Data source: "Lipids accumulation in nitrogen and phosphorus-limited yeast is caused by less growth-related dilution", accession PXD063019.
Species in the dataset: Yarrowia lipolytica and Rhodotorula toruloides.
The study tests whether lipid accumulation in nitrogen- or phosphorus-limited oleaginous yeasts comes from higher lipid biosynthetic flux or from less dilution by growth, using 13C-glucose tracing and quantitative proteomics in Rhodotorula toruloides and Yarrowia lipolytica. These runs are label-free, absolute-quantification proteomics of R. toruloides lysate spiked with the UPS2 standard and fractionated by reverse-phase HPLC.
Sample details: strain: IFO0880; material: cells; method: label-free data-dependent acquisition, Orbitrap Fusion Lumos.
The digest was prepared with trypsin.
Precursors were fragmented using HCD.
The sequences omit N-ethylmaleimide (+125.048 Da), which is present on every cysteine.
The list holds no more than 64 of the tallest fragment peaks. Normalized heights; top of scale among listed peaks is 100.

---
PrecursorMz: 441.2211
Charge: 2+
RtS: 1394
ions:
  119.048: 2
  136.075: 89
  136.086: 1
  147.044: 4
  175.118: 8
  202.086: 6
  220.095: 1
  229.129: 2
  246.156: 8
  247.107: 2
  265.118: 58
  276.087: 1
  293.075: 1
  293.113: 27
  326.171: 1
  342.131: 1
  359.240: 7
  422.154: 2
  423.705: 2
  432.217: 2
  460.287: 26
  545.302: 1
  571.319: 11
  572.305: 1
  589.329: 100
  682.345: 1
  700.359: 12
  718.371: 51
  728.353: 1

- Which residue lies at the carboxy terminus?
  Arginine (R)

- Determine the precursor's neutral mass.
  A neutral mass of 880.428 Da follows from (m/z − 1.00728) × 2.

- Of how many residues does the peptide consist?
  Length: 7 residues.

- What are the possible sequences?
  YEETLAR
Assignment confidence: high

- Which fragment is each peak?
  immonium Y (136.08), y1 (175.12), y2-NH3 (229.13), y2 (246.16), a2 (265.12), b2 (293.11), y3 (359.24), b3 (422.15), precursor-H2O^2+ (432.22), y4 (460.29), y5-H2O (571.32), y5-NH3 (572.31), y5 (589.33), y6-H2O (700.36), y6 (718.37)